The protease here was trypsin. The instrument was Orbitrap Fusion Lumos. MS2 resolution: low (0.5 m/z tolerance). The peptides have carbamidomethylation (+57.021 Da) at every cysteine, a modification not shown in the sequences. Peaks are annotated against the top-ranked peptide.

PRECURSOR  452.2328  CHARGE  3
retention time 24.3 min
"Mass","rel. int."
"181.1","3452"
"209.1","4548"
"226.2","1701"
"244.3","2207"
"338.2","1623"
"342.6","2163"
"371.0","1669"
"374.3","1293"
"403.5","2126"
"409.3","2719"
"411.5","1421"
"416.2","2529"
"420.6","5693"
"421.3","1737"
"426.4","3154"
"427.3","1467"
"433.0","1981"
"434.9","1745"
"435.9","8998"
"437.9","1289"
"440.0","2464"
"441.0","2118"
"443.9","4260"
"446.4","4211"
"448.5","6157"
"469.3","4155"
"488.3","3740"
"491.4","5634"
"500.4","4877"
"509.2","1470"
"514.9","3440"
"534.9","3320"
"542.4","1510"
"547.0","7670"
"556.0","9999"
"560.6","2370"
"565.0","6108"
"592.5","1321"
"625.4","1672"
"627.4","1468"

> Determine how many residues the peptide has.
12 residues.

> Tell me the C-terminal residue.
K, lysine.

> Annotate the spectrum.
435.9 -> y8^2, 565.0 -> y10^2, 500.4 -> y9^2, 443.9 -> b8^2, 446.4 -> prec-H2O^3, 469.3 -> y4, 244.3 -> y2, 342.6 -> y6^2, 434.9 -> b8-H2O^2, 226.2 -> y2-H2O, 338.2 -> b3-H2O

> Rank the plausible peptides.
EPEEGESKPKPK
Confidence: 99%

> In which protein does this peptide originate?
Troponin T, cardiac muscle isoform X2 (TNNT2, A0ABM5G6F5), residues 84 to 95.

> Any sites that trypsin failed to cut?
Missed sites: 0.

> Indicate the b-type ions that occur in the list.
b8.

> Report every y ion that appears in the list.
y2, y4, y6, y8, y9 and y10.